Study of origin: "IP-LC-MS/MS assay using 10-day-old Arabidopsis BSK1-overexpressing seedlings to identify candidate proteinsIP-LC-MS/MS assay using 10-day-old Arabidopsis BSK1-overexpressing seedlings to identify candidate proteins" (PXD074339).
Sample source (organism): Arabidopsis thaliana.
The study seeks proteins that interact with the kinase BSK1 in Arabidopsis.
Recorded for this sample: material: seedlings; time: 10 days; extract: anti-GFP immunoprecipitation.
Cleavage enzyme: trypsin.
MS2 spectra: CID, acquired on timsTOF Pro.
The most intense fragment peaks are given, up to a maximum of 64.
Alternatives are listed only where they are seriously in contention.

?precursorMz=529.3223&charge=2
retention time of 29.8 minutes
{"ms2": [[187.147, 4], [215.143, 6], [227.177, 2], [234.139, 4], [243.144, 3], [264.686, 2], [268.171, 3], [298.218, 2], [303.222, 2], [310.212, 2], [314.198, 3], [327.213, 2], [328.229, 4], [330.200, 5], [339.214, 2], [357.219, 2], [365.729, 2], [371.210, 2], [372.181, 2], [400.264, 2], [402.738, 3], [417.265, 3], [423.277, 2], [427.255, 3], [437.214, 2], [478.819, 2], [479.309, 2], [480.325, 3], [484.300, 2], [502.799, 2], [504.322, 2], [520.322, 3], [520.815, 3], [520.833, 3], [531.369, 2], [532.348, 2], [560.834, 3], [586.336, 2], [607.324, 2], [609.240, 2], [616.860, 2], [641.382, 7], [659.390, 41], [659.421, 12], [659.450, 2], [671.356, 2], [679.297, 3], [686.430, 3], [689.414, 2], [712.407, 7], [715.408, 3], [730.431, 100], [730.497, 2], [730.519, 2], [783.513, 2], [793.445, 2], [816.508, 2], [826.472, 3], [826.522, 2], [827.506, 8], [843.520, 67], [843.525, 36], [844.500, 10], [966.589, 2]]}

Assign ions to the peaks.
303.222 y2 +KR, 417.265 y3 +N, 659.390 y5 +EL, 330.200 y5²⁺, 730.431 y6 +A, 843.520 y7 +L, 215.143 b2 +TL, 328.229 b3 +L, 641.382 y5-H2O, 187.147 a2, 520.322 precursor-H2O²⁺, 520.815 precursor-NH3²⁺, 227.177 LL internal, 298.218 LLA internal

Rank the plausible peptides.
{"TLLAELNKR": "98%"}

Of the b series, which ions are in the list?
b2 and b3.

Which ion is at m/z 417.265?
m/z 417.265 is y3: the last 3 residues (NKR), charge 1+.

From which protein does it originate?
GPN-loop GTPase 3 (C24_LOCUS17771, A0A5S9XS00), residues 229 to 237 (other genes whose proteins hold it: 2).